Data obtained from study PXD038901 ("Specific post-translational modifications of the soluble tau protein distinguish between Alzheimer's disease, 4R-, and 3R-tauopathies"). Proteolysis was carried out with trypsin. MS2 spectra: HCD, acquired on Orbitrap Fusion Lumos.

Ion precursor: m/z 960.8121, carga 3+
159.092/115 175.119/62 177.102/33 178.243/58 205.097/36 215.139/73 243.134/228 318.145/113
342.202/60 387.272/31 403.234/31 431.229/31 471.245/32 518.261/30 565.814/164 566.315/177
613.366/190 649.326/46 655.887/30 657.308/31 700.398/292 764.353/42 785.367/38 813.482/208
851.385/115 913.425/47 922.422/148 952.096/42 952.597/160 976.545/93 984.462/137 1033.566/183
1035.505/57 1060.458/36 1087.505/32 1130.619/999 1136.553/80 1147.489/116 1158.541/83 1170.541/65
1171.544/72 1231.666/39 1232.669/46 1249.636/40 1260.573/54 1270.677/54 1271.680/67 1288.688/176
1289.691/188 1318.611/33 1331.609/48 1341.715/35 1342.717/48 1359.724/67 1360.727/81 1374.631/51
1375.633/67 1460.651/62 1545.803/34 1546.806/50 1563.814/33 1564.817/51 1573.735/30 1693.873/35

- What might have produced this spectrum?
  #1 IEVEGEQQAWFGFAGTPGYLSPEVLR (prob. 0.99)

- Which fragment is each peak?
  159.092 → imm W
175.119 → y1+
177.102 → int FG-CO
205.097 → int FG
215.139 → a2+
243.134 → b2+
318.145 → int PGY
342.202 → b3+
387.272 → y3+
431.229 → int PGYL
471.245 → b4+
518.261 → int PGYLS
565.814 → y10++
566.315 → y10++ M+1
613.366 → y5+
657.308 → b6+
700.398 → y6+
785.367 → b7+
813.482 → y7+
913.425 → b8+
976.545 → y8+
984.462 → b9+
1033.566 → y9+
1130.619 → y10+
1170.541 → b10+
1171.544 → b10+ M+1
1231.666 → y11+
1232.669 → y11+ M+1
1270.677 → y12-H2O+
1271.680 → y12-H2O+ M+1
1288.688 → y12+
1289.691 → y12+ M+1
1341.715 → y13-H2O+
1342.717 → y13-H2O+ M+1
1359.724 → y13+
1360.727 → y13+ M+1
1374.631 → b12+
1375.633 → b12+ M+1
1545.803 → y15-H2O+
1546.806 → y15-H2O+ M+1
1563.814 → y15+
1564.817 → y15+ M+1

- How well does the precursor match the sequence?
  Calculation gives m/z 960.8116, hence an error of +0.5 ppm.

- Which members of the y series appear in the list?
  y1, y3, y5, y6, y7, y8, y9, y10, y11, y12, y13 and y15.